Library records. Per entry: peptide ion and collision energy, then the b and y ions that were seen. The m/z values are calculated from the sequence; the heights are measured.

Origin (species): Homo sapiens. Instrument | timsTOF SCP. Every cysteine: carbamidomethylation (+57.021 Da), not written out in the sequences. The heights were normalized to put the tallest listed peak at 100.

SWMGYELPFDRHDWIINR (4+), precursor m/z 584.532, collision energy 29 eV
'612.815','100' (y9 2+)
'791.418','69' (y12 2+)
'734.876','63' (y11 2+)
'701.409','52' (y5)
'515.330','42' (y4)
'686.349','37' (y10 2+)
'274.119','28' (b2)

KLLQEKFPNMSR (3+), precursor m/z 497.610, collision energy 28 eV
'604.287','100' (y5)
'302.647','97' (y5 2+)
'440.229','56' (y7 2+)
'483.329','52' (b4)
'625.322','51' (y10 2+)
'751.356','42' (y6)
'376.181','42' (y6 2+)
'612.372','40' (b5)
'504.750','34' (y8 2+)
'370.737','30' (b6 2+)
'242.186','30' (b2)
'393.191','29' (y3)
'507.234','29' (y4)
'568.779','28' (y9 2+)
'1008.493','28' (y8)
'355.270','27' (b3)
'681.864','26' (y11 2+)
'887.535','25' (b7)
'444.271','25' (b7 2+)
'262.151','21' (y2)
'879.451','19' (y7)
'1136.552','15' (y9)
'740.466','12' (b6)

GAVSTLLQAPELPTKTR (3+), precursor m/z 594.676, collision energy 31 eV
'471.274','100' (y8 2+)
'404.262','98' (y3)
'505.309','83' (y4)
'627.364','74' (y11 2+)
'506.793','65' (y9 2+)
'570.822','62' (y10 2+)
'602.362','59' (y5)
'683.906','53' (y12 2+)
'734.430','50' (y13 2+)
'715.446','43' (y6)
'844.489','43' (y7)
'228.134','32' (b3)
'1012.579','32' (y9)
'1140.637','24' (y10)
'315.166','17' (b4)
'841.478','9' (b9)
'416.214','7' (b5)
'941.541','7' (y8)

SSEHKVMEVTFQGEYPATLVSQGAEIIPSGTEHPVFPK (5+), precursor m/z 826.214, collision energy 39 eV
'730.846','100' (b13 2+)
'549.783','77' (y10 2+)
'638.306','73' (b11 2+)
'391.234','62' (y3)
'598.309','61' (y11 2+)
'711.393','58' (y13 2+)
'668.336','53' (b6)
'811.433','50' (y15 2+)
'514.247','49' (b9 2+)
'464.713','46' (b8 2+)
'997.023','45' (y19 2+)
'427.232','44' (y7 2+)
'903.973','42' (y17 2+)
'947.489','41' (y18 2+)
'702.335','41' (b12 2+)
'724.414','41' (y6)
'294.181','40' (y5 2+)
'876.898','40' (b15 2+)
'799.377','38' (b7)
'506.267','36' (y9 2+)
'564.771','35' (b10 2+)
'1011.467','35' (b18 2+)
'795.367','32' (b14 2+)
'441.173','30' (b4)
'928.419','30' (b8)
'569.268','29' (b5)
'1027.488','28' (b9)
'839.944','27' (y16 2+)
'1195.611','26' (y11)
'654.851','23' (y12 2+)
'853.457','19' (y7)
'244.166','17' (y2)
'400.192','17' (b7 2+)
'954.504','8' (y8)
'587.355','7' (y5)

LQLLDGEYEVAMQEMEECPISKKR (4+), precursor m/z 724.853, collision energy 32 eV
'868.910','100' (y14 2+)
'468.318','84' (b4)
'833.391','83' (y13 2+)
'639.321','75' (y10 2+)
'982.966','63' (y16 2+)
'728.478','62' (y6)
'767.871','60' (y12 2+)
'355.234','56' (b3)
'444.758','54' (y7 2+)
'583.345','54' (b5)
'703.842','54' (y11 2+)
'509.279','51' (y8 2+)
'918.444','51' (y15 2+)
'631.425','42' (y5)
'769.409','41' (b7)
'242.150','39' (b2)
'1017.551','39' (y8)
'888.508','32' (y7)
'1061.515','29' (b9)
'518.341','23' (y4)
'640.366','18' (b6)

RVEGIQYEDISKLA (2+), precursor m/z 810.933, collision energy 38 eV
'331.234','100' (y3)
'531.350','64' (y5)
'385.219','60' (b3)
'256.177','59' (b2)
'775.420','51' (y7)
'555.325','48' (b5)
'418.266','47' (y4)
'1203.600','46' (b10)
'1290.632','45' (b11)
'1090.516','41' (b9)
'683.383','27' (b6)
'846.447','23' (b7)
'975.489','23' (b8)
'442.241','22' (b4)
'646.377','21' (y6)

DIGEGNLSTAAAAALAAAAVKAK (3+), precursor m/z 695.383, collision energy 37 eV
'229.118','100' (b2)
'445.313','71' (y4)
'421.777','44' (y9 2+)
'415.182','39' (b4)
'1126.694','36' (y13)
'346.245','34' (y3)
'658.425','31' (y7)
'693.409','31' (y16 2+)
'516.350','30' (y5)
'786.363','30' (b8)
'842.546','28' (y9)
'1197.731','28' (y14)
'835.483','27' (y19 2+)
'900.005','26' (y20 2+)
'928.515','25' (y21 2+)
'729.462','25' (y8)
'586.247','24' (b6)
'587.388','22' (y6)
'806.973','22' (y18 2+)
'286.140','22' (b3)
'887.411','20' (b9)
'699.331','19' (b7)
'913.583','16' (y10)
'1029.485','16' (b11)
'599.369','15' (y14 2+)
'984.620','10' (y11)
'1055.657','9' (y12)

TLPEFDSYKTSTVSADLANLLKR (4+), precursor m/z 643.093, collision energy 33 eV
'808.970','100' (y15 2+)
'529.382','98' (y4)
'550.825','92' (y10 2+)
'744.923','90' (y14 2+)
'714.462','87' (y6)
'643.425','72' (y5)
'416.298','69' (y3)
'471.790','68' (y8 2+)
'635.304','66' (b11 2+)
'827.546','54' (y7)
'441.234','45' (b4)
'312.192','44' (b3)
'215.139','21' (b2)
'600.359','19' (y11 2+)
'814.396','18' (b15 2+)
'1065.066','9' (y19 2+)

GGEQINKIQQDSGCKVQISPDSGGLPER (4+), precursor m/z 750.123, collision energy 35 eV
'507.746','100' (y10 2+)
'628.341','48' (y6)
'364.190','46' (b7 2+)
'401.214','44' (y3)
'484.762','38' (b9 2+)
'244.093','37' (b3)
'951.455','37' (y18 2+)
'822.394','35' (b15 2+)
'464.230','33' (y9 2+)
'372.151','32' (b4)
'628.318','32' (y12 2+)
'830.400','32' (y8)
'727.373','31' (b7)
'1036.016','30' (b19 2+)
'715.373','29' (y7)
'935.957','28' (b17 2+)
'606.304','25' (b11 2+)
'758.346','25' (b14 2+)
'927.453','24' (y9)
'571.320','23' (y5)
'514.298','21' (y4)
'850.425','18' (y16 2+)
'485.235','17' (b5)
'1015.484','17' (y19 2+)
'1014.485','17' (y10)
'840.457','11' (b8)

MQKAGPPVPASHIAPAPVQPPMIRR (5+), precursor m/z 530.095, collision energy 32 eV
'547.319','100' (y9 2+)
'355.686','42' (b7 2+)
'336.702','34' (y5 2+)
'582.837','32' (y10 2+)
'385.229','31' (y6 2+)
'631.364','29' (y11 2+)
'307.160','27' (b6 2+)
'444.304','26' (y3)
'769.450','24' (y6)
'723.424','23' (y13 2+)
'331.220','22' (y2)
'666.882','20' (y12 2+)
'388.201','19' (b3)
'489.266','17' (b10 2+)
'672.397','17' (y5)
'449.258','17' (y7 2+)
'516.260','16' (b5)
'897.509','15' (y7)
'919.515','12' (y17 2+)
'575.345','11' (y4)
'601.311','11' (b12 2+)
'809.434','8' (b8)
'1017.575','8' (y19 2+)
'260.106','8' (b2)
'459.238','3' (b4)
'613.313','3' (b6)
'996.577','3' (y8)

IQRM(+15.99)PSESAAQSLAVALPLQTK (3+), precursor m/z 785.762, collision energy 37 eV
'586.356','100' (y5)
'473.227','79' (b8 2+)
'544.264','77' (b10 2+)
'770.477','71' (y7)
'743.870','70' (b14 2+)
'642.339','69' (b5)
'429.711','61' (b7 2+)
'793.404','55' (b15 2+)
'376.219','54' (y3)
'608.293','54' (b11 2+)
'545.286','51' (b4)
'651.809','49' (b12 2+)
'398.251','48' (b3)
'508.745','47' (b9 2+)
'940.583','46' (y9)
'699.440','44' (y6)
'248.160','43' (y2)
'365.189','39' (b6 2+)
'858.414','39' (b7)
'708.351','38' (b13 2+)
'489.303','23' (y4)
'869.545','23' (y8)
'1087.520','18' (b10)
'242.150','18' (b2)

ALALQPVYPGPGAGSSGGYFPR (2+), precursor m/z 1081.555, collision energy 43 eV
'497.308','100' (b5)
'419.240','42' (y3)
'256.166','41' (b3)
'369.250','41' (b4)
'870.410','41' (y8)
'856.493','39' (b8)
'1306.617','38' (y14)
'696.346','37' (y6)
'783.378','32' (y7)
'693.429','31' (b7)
'639.325','30' (y5)
'953.545','28' (b9)
'1469.681','14' (y15)
'272.172','8' (y2)
'1010.567','8' (b10)

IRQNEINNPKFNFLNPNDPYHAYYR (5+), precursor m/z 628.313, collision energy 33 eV
'641.337','100' (b5)
'540.283','69' (b9 2+)
'338.182','67' (y2)
'485.233','66' (y7 2+)
'648.294','65' (y10 2+)
'599.767','64' (y9 2+)
'572.283','61' (y4)
'677.865','61' (b11 2+)
'542.746','59' (y8 2+)
'501.246','51' (y3)
'868.464','49' (b7)
'734.886','45' (b12 2+)
'398.251','44' (b3)
'872.405','43' (y6)
'969.458','42' (y7)
'604.331','40' (b10 2+)
'705.315','38' (y11 2+)
'808.421','32' (b13 2+)
'709.342','29' (y5)
'355.174','27' (y5 2+)
'982.506','19' (b8)
'491.757','18' (b8 2+)
'754.421','17' (b6)

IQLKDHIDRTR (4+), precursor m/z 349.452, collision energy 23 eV
'330.693','100' (y5 2+)
'399.222','88' (y6 2+)
'242.150','66' (b2)
'456.736','63' (y7 2+)
'547.295','63' (y4)
'520.783','55' (y8 2+)
'577.325','50' (y9 2+)
'432.268','44' (y3)